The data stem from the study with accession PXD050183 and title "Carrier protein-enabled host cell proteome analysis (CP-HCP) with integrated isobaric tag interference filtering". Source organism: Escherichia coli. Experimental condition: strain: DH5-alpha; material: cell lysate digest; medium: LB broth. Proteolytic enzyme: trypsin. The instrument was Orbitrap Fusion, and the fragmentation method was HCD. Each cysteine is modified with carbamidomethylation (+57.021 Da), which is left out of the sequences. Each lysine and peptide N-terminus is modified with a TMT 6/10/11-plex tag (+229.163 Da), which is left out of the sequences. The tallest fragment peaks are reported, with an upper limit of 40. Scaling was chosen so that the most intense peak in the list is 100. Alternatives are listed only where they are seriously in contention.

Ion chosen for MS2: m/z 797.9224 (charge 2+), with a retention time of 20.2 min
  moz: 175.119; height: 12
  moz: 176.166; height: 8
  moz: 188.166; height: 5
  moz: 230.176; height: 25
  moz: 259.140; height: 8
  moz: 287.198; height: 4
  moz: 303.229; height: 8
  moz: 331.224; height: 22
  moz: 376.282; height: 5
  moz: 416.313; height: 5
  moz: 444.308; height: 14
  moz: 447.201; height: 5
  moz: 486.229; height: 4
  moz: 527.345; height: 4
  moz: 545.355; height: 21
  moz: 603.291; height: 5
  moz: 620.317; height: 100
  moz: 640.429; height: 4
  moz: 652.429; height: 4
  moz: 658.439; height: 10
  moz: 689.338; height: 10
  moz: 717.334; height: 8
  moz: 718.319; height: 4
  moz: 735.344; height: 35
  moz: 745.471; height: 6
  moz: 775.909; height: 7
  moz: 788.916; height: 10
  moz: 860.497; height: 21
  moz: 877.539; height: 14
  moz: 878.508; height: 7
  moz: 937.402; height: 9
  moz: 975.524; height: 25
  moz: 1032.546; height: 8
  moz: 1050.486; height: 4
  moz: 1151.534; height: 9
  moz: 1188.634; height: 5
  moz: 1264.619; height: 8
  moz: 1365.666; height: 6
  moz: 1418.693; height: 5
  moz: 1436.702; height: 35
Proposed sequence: TLTISDN[+0.9840]GVGMTR
P(correct): 99%
Molecular formula: C63[13C]4H116N17[15N]O24S
Monoisotopic mass: 1593.8235 Da
Precursor mass error: +4.2 ppm
Cleavages seen: 10 of 12
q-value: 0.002
Protein's organism: Escherichia coli
Measured neutral mass: 1593.830 Da
Order not shown by the fragments: V9-G10, M11-T12
Interpreted peaks: y1 at 175.12; y6 at 620.32; y7 at 735.34; y9 at 937.40; y10 at 1050.49; y11 at 1151.53; y12 at 1264.62; b1 at 331.22; b2 at 444.31; b3 at 545.36; b4 at 658.44; b5 at 745.47; b6 at 860.50; b7 at 975.52; b8 at 1032.55; b10 at 1188.63; y2-NH3 at 259.14; y4-NH3 at 447.20; y6-NH3 at 603.29; y7-H2O at 717.33; y7-NH3 at 718.32; b3-H2O at 527.35; b4-H2O at 640.43; a1 at 303.23; a2 at 416.31; precursor-H2O²⁺ at 788.92